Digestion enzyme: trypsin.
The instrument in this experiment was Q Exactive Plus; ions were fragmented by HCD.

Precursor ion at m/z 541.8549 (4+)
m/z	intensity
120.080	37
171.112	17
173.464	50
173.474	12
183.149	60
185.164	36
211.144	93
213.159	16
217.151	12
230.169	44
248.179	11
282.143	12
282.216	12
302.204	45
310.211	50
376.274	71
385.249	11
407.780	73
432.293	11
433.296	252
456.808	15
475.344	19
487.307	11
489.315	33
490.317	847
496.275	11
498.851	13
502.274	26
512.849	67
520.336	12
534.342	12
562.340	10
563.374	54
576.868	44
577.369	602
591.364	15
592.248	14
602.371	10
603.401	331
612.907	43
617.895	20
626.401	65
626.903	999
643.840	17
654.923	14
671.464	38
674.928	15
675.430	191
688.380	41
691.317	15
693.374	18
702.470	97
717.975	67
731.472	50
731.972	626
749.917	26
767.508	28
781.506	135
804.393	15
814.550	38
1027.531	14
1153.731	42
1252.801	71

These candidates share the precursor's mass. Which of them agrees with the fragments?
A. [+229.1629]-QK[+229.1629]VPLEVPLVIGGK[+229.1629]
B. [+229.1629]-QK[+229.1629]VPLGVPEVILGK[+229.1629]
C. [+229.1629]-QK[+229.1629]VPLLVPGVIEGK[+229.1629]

A fits best. The matched b and y ions number 18 for A, 6 for B and 8 for C.

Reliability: almost certain, 99%
Annotation: 171.112: int IG | 183.149: int PL-CO | 185.164: int LV-CO | 211.144: int PL | 213.159: int LV | 217.151: y2 2+ | 230.169: whole tag | 302.204: y4 2+ | 310.211: int VPL | 376.274: y1 | 407.780: b3 2+ | 433.296: y2 | 456.808: y7 2+ | 490.317: y3 | 512.849: b5 2+ | 577.369: b6 2+ | 603.401: y4 | 617.895: b7-H2O 2+ | 626.903: b7 2+ | 675.430: b8 2+ | 702.470: y5 | 731.972: b9 2+ | 781.506: b10 2+ | 814.550: b3 | 1153.731: b6 | 1252.801: b7